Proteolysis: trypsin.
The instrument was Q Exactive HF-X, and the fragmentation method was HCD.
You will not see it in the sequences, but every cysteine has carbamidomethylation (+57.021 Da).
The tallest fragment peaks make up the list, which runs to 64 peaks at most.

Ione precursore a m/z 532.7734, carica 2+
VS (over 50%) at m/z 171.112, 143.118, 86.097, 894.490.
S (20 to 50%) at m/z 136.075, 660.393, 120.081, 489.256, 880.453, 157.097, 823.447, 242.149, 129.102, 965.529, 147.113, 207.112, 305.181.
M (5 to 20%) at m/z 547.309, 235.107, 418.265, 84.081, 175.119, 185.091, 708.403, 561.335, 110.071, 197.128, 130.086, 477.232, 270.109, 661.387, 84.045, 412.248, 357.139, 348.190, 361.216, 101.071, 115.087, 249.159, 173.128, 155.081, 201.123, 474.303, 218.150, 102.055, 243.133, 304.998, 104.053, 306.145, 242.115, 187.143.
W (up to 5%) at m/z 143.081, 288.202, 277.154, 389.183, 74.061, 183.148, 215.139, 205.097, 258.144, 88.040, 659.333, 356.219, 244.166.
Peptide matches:
* SPGDFSLSVR 99%
Modified residues: none | Molecular formula: C46H73N13O16 | Mass error: +2.3 ppm | Cleavages seen: 8 of 9 | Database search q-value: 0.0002 | Observed mass: 1063.532 Da
Peak assignments: y1 (175.119) | y3 (361.216) | y4 (474.303) | y5 (561.335) | y6 (708.403) | y8 (880.453) | y9^2 (489.256) | b2 (185.091) | b3 (242.115) | b4 (357.139) | a2 (157.097) | int. PGD (270.109) | int. FSL (348.190) | L/I immonium (86.097) | D immonium (88.040) | F immonium (120.081)